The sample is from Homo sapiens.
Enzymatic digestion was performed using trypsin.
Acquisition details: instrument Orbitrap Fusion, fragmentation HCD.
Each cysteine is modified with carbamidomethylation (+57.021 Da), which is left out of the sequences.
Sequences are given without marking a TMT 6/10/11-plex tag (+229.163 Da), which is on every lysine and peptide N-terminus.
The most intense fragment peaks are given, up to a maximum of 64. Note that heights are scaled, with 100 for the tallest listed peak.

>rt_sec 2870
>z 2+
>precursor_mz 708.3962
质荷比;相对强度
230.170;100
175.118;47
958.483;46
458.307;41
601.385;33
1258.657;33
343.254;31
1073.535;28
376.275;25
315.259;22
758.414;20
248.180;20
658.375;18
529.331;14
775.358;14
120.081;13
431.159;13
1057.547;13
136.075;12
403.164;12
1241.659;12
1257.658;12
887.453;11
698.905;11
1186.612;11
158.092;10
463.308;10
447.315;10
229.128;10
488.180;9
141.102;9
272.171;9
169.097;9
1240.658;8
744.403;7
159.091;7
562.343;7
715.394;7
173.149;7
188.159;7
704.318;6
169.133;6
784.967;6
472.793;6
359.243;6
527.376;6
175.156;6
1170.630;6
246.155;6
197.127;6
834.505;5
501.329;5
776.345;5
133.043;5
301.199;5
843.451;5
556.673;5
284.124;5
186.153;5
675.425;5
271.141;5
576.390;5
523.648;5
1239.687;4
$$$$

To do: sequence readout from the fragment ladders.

A neutral mass of 1414.778 Da follows from the precursor at m/z 708.3962 with charge 2+.

y ladder, read from the C-terminal end, beginning with water plus a proton (19.018):
y1 175.118: +156.100 = R
y2 246.155: +71.037 = A
y3 359.243: +113.088 = L/I
y4 458.307: +99.064 = V
y? 758.414: +300.107 = possibly H + Y, or N + W
y? 887.453: +129.039 = E
y? 1073.535: +186.082 = W
Difference between MH+ and the last y ion: 342.25 = L/I with the terminal +229.16

b series read N-terminus first; origin at a proton (1.007):
b1 343.254: +342.247 = L/I with the terminal +229.16
b2 529.331: +186.077 = W
b3 658.375: +129.044 = E
b4 715.394: +57.019 = G
b5 843.451: +128.057 = Q
b6 958.483: +115.032 = D
b7 1057.547: +99.064 = V
b8 1170.630: +113.083 = L/I
b9 1241.659: +71.029 = A
Remainder from the last b ion to MH+ minus water: 156.12 = R

Sequence matched: LWEGQDVLAR (theoretical mass 1414.777 Da). The steps do not tell L from I, so the letters chosen there are not shown by the ladders.

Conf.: very high
Peaks accounted for:
158.092	y1-NH3
159.091	immonium W
175.118	y1
229.128	y2-NH3
230.170	cleaved tag
246.155	y2
315.259	a1
343.254	b1
359.243	y3
458.307	y4
529.331	b2
658.375	b3
715.394	b4
758.414	y7
843.451	b5
887.453	y8
958.483	b6
1057.547	b7
1073.535	y9
1170.630	b8
1241.659	b9